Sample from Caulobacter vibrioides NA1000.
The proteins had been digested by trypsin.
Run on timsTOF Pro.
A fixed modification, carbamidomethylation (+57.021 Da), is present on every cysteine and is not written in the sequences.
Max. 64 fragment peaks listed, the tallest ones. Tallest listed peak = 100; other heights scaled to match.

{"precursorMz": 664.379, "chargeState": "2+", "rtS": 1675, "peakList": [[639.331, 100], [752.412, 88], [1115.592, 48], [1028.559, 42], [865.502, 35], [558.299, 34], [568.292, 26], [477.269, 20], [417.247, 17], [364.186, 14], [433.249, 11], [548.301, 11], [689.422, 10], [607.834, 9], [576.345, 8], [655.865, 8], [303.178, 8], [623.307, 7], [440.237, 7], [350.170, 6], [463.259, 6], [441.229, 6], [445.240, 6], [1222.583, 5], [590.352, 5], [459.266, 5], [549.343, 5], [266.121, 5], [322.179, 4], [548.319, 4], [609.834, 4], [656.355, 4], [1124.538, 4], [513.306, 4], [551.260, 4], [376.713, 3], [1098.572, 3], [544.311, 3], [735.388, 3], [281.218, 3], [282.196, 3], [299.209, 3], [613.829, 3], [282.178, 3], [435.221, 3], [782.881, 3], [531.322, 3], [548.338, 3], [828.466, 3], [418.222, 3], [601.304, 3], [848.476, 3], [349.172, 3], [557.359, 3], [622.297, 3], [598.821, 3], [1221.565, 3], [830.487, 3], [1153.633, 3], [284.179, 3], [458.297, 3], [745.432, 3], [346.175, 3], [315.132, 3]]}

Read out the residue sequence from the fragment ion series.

Since the precursor at m/z 664.379 has charge 2+, its neutral mass is 1326.743 Da.

y series, reading in from the C-terminus, initial value water plus a proton (19.018):
y2 303.178: +284.160 = a gap consistent with Q + R
y3 440.237: +137.059 = H
y4 568.292: +128.055 = Q
y5 639.331: +71.039 = A
y6 752.412: +113.081 = L/I
y7 865.502: +113.090 = L/I
y8 1028.559: +163.057 = Y
y9 1115.592: +87.033 = S
Last y -> MH+ (whole peptide): 212.16 = a gap consistent with L/I + V

b ladder, starting at 1.007 for a proton, read from the N-terminus:
b(n) 463.259: +462.252 = a gap that this step does not resolve
b(n) 576.345: +113.086 = L/I
b(n) 689.422: +113.077 = L/I
b(n) 1153.633: +464.211 = a gap that this step does not resolve
Beyond the last b ion, up to the whole peptide (MH+, less water): 156.11 = R

b 1153.633 plus y 303.178 differs from the neutral mass plus two protons by 128.05 = Q

Putting the steps together: <gap 212.16>SYLLAQHQR. This is not a full sequence. Read L as L or I.

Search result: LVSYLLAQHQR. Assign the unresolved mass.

- LV: calculated 212.152, observed 212.16
The peptide's calculated mass is 1326.741 Da.

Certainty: 99%
Fragment annotation: 303.18 = y2 +QR, 440.24 = y3 +H, 568.29 = y4 +Q, 639.33 = y5 +A, 752.41 = y6 +L, 376.71 = y6²⁺, 865.50 = y7 +L, 433.25 = y7²⁺, 1028.56 = y8 +Y, 1115.59 = y9 +S, 558.30 = y9²⁺, 607.83 = y10²⁺ +V, 463.26 = b4, 576.35 = b5 +L, 689.42 = b6 +L, 1153.63 = b10, 551.26 = y4-NH3, 622.30 = y5-NH3, 735.39 = y6-NH3, 848.48 = y7-NH3, 1098.57 = y9-NH3, 598.82 = y10-H2O²⁺, 282.18 = b3-H2O, 445.24 = b4-H2O, 655.87 = precursor-NH3²⁺, 346.18 = internal SYL-H2O, 350.17 = internal VSY, 364.19 = internal SYL, 477.27 = internal SYLL